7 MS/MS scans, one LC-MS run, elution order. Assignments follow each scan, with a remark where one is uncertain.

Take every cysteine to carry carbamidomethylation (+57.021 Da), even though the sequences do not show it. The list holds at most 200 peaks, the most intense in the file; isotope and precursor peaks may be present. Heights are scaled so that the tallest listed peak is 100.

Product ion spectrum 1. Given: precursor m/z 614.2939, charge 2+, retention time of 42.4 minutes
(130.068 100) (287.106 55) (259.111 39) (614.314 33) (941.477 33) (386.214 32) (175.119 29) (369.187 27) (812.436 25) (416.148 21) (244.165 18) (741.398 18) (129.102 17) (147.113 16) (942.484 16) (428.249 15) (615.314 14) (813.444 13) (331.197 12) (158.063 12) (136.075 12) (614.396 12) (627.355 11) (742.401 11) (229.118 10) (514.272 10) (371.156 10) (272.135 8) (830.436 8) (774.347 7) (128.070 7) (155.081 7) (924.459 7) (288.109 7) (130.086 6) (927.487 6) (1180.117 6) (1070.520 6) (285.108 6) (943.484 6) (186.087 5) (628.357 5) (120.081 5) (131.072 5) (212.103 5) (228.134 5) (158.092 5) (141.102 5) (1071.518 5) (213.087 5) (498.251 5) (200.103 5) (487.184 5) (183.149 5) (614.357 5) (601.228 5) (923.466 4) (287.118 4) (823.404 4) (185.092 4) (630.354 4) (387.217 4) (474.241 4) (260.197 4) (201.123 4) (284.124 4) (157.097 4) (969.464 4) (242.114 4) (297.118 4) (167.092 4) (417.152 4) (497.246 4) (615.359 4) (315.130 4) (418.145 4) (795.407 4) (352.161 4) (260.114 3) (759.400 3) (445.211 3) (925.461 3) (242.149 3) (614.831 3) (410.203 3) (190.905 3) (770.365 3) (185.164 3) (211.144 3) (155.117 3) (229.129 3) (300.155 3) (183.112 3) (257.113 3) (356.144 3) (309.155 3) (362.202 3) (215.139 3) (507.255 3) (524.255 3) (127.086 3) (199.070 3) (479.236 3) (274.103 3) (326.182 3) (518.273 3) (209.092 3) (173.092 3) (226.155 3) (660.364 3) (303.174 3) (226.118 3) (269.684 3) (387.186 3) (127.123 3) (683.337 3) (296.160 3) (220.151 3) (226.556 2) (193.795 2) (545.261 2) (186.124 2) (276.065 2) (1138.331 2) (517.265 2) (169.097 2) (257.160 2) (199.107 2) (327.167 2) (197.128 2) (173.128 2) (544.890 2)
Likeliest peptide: [+26.0157]-MEEANIQPNR
Posterior probability: 90%
Alternatives: none
From protein: Leucine-rich PPR motif-containing protein, mitochondrial (LRPPRC, P42704); Location: 188-197
Assignments: 130.068 (a1), 131.072 (a1 13C), 158.063 (b1), 158.092 (y1-17), 175.119 (y1), 186.087 (int(AN)), 212.103 (int(PN)), 226.118 (int(QP)), 228.134 (int(NI)), 242.149 (int(IQ)), 259.111 (a2), 260.114 (a2 13C), 272.135 (y2-17), 287.106 (b2), 288.109 (b2 13C), 297.118 (int(EAN-18)), 315.130 (int(EAN)), 369.187 (y3-17), 386.214 (y3), 387.217 (y3 13C), 416.148 (b3), 417.152 (b3 13C), 487.184 (b4), 497.246 (y4-17), 514.272 (y4), 601.228 (b5), 627.355 (y5), 628.357 (y5 13C), 741.398 (y6), 742.401 (y6 13C), 795.407 (y7-17), 812.436 (y7), 813.444 (y7 13C), 923.466 (y8-18), 924.459 (y8-17), 925.461 (y8-17 13C), 941.477 (y8), 942.484 (y8 13C), 943.484 (y8 13C2), 1070.520 (y9), 1071.518 (y9 13C)

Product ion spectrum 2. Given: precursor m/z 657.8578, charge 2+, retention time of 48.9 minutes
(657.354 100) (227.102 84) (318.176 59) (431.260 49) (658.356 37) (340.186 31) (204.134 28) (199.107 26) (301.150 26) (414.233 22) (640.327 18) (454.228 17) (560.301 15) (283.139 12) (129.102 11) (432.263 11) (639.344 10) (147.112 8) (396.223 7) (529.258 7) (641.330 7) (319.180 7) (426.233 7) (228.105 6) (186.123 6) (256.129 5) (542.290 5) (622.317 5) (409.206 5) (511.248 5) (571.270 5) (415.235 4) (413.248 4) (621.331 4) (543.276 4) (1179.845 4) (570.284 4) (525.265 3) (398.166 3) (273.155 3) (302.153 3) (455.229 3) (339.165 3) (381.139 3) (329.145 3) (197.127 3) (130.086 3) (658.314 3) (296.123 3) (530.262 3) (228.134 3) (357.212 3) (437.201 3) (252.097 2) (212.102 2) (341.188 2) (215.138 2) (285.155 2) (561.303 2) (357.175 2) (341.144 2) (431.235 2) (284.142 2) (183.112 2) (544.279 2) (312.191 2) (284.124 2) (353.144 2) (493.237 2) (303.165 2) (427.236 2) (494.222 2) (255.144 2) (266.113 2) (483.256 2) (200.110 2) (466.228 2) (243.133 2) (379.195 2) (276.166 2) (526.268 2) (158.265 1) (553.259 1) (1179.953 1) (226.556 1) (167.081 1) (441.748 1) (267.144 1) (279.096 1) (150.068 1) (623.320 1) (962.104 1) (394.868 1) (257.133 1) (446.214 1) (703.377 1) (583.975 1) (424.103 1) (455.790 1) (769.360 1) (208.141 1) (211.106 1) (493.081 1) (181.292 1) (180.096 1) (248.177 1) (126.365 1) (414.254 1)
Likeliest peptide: [+26.0157]-AELNGKDGFIPK
Posterior probability: 85%
Alternatives: anything else - 15%
From protein: Growth factor receptor-bound protein 2 (GRB2, P62993); Location: 39-50
Assignments: 129.102 (y1-18), 130.086 (y1-17), 147.112 (y1), 199.107 (a2), 200.110 (a2 13C), 227.102 (b2), 228.105 (b2 13C), 285.155 (int(LNG)), 301.150 (int(GKD)), 302.153 (int(GKD) 13C), 312.191 (a3), 339.165 (int(ELN-18)), 340.186 (b3), 341.188 (b3 13C), 357.175 (int(ELN)), 413.248 (int(LNGK)), 414.254 (int(LNGK) 13C), 415.235 (int(GFIP)), 426.233 (a4), 427.236 (a4 13C), 437.201 (b4-17), 454.228 (b4), 455.229 (b4 13C), 483.256 (a5), 493.237 (b5-18), 494.222 (b5-17), 511.248 (b5), 621.331 (b6-18), 622.317 (b6-17), 623.320 (b6-17 13C), 639.344 (b6)

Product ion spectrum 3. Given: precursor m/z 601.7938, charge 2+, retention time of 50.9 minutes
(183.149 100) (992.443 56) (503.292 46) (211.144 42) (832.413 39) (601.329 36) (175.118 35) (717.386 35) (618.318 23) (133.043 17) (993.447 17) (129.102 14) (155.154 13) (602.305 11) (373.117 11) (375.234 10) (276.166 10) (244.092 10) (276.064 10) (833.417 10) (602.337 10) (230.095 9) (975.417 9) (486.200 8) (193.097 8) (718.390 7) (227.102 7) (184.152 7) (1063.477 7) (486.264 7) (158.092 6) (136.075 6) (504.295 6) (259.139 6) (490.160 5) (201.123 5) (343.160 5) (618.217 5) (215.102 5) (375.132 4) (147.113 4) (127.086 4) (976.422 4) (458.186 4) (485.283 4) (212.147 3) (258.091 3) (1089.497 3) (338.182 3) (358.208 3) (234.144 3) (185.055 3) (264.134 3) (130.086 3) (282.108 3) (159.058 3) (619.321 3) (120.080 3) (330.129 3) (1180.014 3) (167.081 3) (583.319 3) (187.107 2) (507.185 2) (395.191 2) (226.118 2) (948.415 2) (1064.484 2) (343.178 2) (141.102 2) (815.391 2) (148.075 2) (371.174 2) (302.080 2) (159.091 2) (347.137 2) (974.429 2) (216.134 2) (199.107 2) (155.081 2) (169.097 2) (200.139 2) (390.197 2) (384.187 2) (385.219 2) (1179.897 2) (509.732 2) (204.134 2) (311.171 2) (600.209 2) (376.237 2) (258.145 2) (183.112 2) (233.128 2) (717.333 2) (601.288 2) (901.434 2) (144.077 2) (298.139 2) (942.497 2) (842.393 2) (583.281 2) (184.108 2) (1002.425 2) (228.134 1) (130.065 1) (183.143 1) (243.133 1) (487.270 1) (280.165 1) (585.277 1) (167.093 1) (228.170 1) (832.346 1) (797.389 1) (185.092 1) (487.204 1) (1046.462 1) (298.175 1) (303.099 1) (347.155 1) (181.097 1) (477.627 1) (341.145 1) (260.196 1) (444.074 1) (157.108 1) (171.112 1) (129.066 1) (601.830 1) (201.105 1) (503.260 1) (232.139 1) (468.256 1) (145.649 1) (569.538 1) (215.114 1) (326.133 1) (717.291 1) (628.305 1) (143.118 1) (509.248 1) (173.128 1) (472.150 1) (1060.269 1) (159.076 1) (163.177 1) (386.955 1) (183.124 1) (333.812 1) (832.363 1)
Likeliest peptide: [+26.0157]-LACDVDQVTR
Posterior probability: 85%
Alternatives: anything else - 15%
From protein: DNA-dependent protein kinase catalytic subunit (PRKDC, P78527); Location: 972-981
Assignments: 133.043 (imm. C(cam)), 157.108 (y1-18), 158.092 (y1-17), 173.128 (int(VT-28)), 175.118 (y1), 183.112 (int(VT-18)), 183.149 (a2), 184.152 (a2 13C), 187.107 (int(DV-28)), 200.139 (int(QV-28)), 201.123 (int(VT)), 211.144 (b2), 212.147 (b2 13C), 215.102 (int(DV)), 228.134 (int(QV)), 244.092 (int(DQ)), 259.139 (y2-17), 276.064 (int(CD)), 276.166 (y2), 330.129 (int(DVD)), 343.160 (int(VDQ)), 343.178 (a3), 358.208 (y3-17), 371.174 (b3), 375.132 (int(CDV)), 375.234 (y3), 376.237 (y3 13C), 458.186 (int(DVDQ)), 485.283 (y4-18), 486.200 (b4), 486.264 (y4-17), 487.204 (b4 13C), 487.270 (y4-17 13C), 490.160 (int(CDVD)), 503.292 (y4), 504.295 (y4 13C), 618.318 (y5), 619.321 (y5 13C), 717.386 (y6), 718.390 (y6 13C), 815.391 (y7-17), 832.413 (y7), 833.417 (y7 13C), 974.429 (y8-18), 975.417 (y8-17), 976.422 (y8-17 13C), 992.443 (y8), 993.447 (y8 13C), 1046.462 (y9-17), 1063.477 (y9), 1064.484 (y9 13C)

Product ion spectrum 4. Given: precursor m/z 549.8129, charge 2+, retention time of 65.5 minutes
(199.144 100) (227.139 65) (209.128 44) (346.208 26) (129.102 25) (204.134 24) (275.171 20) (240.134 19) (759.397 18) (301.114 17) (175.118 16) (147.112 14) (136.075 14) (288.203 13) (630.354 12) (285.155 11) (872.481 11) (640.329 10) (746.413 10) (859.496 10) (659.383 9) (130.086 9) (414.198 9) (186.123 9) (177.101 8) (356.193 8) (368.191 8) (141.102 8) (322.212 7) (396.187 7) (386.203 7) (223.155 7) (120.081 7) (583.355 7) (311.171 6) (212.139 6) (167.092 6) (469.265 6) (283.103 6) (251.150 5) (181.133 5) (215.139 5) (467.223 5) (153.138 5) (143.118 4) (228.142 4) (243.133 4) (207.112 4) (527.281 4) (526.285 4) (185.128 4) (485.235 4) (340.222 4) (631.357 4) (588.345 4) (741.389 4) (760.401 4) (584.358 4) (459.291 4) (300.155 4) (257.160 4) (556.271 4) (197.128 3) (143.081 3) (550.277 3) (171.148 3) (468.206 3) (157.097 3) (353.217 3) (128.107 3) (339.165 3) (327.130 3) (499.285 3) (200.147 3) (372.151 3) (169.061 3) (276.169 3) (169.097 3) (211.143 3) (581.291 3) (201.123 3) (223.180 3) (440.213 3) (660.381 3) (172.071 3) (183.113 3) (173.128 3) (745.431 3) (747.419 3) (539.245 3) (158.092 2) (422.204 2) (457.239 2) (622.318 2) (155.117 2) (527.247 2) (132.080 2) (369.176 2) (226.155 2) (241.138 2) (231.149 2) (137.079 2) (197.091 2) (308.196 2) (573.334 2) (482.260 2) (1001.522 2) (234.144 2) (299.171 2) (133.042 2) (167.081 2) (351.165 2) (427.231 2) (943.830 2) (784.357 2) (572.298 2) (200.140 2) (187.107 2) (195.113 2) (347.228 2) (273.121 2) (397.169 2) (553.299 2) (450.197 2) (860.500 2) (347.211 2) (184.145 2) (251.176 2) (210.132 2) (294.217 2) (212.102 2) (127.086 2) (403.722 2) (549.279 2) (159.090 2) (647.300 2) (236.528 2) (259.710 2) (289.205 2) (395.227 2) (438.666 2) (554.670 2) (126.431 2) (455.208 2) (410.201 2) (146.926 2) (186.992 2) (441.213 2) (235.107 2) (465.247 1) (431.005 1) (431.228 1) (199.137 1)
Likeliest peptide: [+26.0157]-ISIEGNIAAGK
Posterior probability: 90%
Alternatives: none
From protein: Deoxycytidine kinase (DCK, P27707); Location: 24-34
Assignments: 129.102 (y1-18), 130.086 (y1-17), 143.081 (int(AA)), 147.112 (y1), 172.071 (int(GN)), 173.128 (int(SI-28)), 183.113 (int(SI-18)), 185.128 (int(IA)), 186.123 (y2-18), 187.107 (y2-17), 199.144 (a2), 200.147 (a2 13C), 201.123 (int(SI)), 204.134 (y2), 209.128 (b2-18), 210.132 (b2-18 13C), 215.139 (int(IE-28)), 227.139 (b2), 228.142 (b2 13C), 243.133 (int(IE)), 257.160 (y3-18), 275.171 (y3), 283.103 (int(EGN-18)), 285.155 (int(GNI)), 299.171 (int(NIA)), 300.155 (int(IEG)), 301.114 (int(EGN)), 322.212 (b3-18), 340.222 (b3), 346.208 (y4), 347.211 (y4 13C), 356.193 (int(GNIA)), 414.198 (int(IEGN)), 459.291 (y5), 469.265 (b4), 526.285 (b5), 573.334 (y6), 622.318 (b6-18), 630.354 (y7), 631.357 (y7 13C), 640.329 (b6), 741.389 (y8-18), 759.397 (y8), 760.401 (y8 13C), 872.481 (y9)

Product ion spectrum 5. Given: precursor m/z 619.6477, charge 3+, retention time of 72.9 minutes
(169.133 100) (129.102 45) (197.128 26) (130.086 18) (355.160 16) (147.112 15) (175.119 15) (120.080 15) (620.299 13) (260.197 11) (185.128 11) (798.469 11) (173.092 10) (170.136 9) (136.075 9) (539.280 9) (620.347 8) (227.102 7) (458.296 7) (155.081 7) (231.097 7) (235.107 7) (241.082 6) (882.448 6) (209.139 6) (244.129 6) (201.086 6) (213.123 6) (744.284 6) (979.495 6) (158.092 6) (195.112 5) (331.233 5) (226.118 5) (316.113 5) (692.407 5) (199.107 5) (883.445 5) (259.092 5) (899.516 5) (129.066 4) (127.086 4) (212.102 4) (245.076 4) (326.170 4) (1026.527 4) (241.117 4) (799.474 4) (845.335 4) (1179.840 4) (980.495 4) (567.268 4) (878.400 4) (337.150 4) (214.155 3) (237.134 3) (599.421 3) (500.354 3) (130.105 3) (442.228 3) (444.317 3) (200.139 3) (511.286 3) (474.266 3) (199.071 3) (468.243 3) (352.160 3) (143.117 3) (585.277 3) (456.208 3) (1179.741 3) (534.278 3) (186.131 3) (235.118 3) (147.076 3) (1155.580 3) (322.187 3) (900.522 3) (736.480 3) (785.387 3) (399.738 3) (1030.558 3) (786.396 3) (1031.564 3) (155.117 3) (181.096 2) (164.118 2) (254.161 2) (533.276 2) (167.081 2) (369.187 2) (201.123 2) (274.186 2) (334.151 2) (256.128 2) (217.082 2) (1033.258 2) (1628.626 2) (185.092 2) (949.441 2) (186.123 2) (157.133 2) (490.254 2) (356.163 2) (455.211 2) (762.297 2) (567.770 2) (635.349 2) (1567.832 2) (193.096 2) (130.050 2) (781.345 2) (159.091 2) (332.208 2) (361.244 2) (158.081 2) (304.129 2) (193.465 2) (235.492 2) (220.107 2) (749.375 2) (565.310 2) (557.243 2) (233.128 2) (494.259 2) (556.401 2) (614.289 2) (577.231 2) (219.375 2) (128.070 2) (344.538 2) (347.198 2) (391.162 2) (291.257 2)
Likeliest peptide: [+26.0157]-AVEEEDKMTPEQLAIK
Posterior probability: 90%
Alternatives: none
From protein: 26S proteasome non-ATPase regulatory subunit 14 (PSMD14, O00487); Location: 258-273
Assignments: 129.102 (y1-18), 130.086 (y1-17), 130.105 (y1-18 13C), 147.112 (y1), 169.133 (a2), 170.136 (a2 13C), 197.128 (b2), 260.197 (y2), 326.170 (b3), 331.233 (y3), 337.150 (int(PEQ-18)), 355.160 (int(PEQ)), 356.163 (int(PEQ) 13C), 399.738 (y7^2+), 442.228 (int(EQLA)), 444.317 (y4), 455.211 (b4), 456.208 (int(TPEQ)), 468.243 (int(PEQL)), 539.280 (int(PEQLA)), 798.469 (y7), 799.474 (y7 13C), 899.516 (y8), 900.522 (y8 13C), 1030.558 (y9), 1031.564 (y9 13C)

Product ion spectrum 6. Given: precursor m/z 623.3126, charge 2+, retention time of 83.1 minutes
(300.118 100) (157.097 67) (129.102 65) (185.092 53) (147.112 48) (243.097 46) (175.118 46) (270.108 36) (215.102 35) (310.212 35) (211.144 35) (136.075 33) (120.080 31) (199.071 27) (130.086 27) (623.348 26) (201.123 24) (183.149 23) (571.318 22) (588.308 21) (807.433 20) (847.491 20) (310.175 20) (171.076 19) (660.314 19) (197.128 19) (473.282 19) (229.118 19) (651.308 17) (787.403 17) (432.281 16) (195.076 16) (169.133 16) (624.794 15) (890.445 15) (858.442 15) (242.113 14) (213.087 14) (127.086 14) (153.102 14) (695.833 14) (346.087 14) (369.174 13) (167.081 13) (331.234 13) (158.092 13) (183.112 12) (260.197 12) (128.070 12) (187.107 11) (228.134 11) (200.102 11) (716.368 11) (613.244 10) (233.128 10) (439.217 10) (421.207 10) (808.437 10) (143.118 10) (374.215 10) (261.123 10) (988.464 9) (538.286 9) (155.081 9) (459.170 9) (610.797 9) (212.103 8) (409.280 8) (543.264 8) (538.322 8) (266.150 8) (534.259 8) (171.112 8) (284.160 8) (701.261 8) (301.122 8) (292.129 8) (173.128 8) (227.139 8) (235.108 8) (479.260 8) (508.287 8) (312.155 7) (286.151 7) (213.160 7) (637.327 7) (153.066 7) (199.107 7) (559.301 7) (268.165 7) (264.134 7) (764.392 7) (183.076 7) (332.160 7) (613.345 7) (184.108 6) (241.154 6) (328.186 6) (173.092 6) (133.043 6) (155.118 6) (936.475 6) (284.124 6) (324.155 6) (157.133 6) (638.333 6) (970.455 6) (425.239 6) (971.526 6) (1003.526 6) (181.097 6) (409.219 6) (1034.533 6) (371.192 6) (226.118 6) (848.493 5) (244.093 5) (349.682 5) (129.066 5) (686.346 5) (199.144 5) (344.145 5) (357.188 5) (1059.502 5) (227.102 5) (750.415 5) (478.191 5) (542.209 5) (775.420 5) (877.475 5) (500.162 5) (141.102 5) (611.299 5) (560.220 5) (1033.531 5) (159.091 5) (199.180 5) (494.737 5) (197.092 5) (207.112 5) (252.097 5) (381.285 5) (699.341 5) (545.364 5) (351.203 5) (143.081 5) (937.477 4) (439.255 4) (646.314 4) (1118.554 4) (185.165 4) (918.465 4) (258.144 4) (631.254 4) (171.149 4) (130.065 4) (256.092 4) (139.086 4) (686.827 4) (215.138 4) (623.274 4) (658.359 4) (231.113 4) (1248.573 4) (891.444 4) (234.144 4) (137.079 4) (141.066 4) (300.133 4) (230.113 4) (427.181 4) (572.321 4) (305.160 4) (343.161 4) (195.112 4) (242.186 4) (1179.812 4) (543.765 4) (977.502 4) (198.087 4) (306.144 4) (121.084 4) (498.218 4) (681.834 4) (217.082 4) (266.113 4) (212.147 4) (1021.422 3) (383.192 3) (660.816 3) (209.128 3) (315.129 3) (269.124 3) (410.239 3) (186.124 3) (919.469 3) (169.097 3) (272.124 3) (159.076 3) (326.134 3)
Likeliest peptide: [+26.0157]-TDLDDDITALK
Posterior probability: 40%
Alternatives: anything else - 60%
Assignments: 128.070 (b1), 129.102 (y1-18), 130.086 (y1-17), 147.112 (y1), 215.102 (a2), 242.186 (y2-18), 243.097 (b2), 260.197 (y2), 328.186 (a3), 331.234 (y3), 432.281 (y4), 545.364 (y5), 701.261 (b6), 775.420 (y7), 890.445 (y8), 891.444 (y8 13C), 1003.526 (y9), 1118.554 (y10)

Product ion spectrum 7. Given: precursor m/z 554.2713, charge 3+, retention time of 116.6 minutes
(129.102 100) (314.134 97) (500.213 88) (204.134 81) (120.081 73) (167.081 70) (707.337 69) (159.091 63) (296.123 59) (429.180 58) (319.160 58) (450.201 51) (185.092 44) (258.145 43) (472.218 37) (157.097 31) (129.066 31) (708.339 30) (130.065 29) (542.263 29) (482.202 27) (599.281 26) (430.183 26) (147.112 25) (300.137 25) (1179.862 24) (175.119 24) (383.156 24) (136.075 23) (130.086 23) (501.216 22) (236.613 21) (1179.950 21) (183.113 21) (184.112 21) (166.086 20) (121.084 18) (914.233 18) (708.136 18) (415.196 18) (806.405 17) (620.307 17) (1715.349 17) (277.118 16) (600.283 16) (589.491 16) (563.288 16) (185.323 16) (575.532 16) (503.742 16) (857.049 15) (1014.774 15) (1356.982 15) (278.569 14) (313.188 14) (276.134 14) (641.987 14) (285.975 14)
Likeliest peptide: [+26.0157]-ASEWVQQVSGLMDGK
Posterior probability: 90%
Alternatives: none
From protein: Alanine--tRNA ligase, cytoplasmic (AARS1, P49588); Location: 916-930
Assignments: 129.102 (y1-18), 130.086 (y1-17), 147.112 (y1), 157.097 (a2), 159.091 (imm. W), 167.081 (b2-18), 185.092 (b2), 204.134 (y2), 258.145 (int(SGL)), 296.123 (b3-18), 314.134 (b3), 319.160 (y3), 415.196 (int(EWV)), 450.201 (y4), 472.218 (a4), 482.202 (b4-18), 500.213 (b4), 501.216 (b4 13C), 563.288 (y5), 599.281 (b5), 600.283 (b5 13C), 620.307 (y6), 707.337 (y7), 708.339 (y7 13C), 806.405 (y8)

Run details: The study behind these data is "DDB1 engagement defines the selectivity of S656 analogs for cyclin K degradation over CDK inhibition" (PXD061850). The origin of the sample is Homo sapiens. OCI-AML5 cells treated with DMSO or 8 µM S656 for 5 h, lysed in Triton X-100 buffer, trypsin digested; Q Exactive HF with FAIMS stepping six compensation voltages, m/z 540-661 window; PEAKS X Pro and DEP analysis. Experimental condition: strain: OCI-AML5; material: cells. Cleavage enzyme: trypsin. MS2 spectra: HCD, acquired on Q Exactive HF.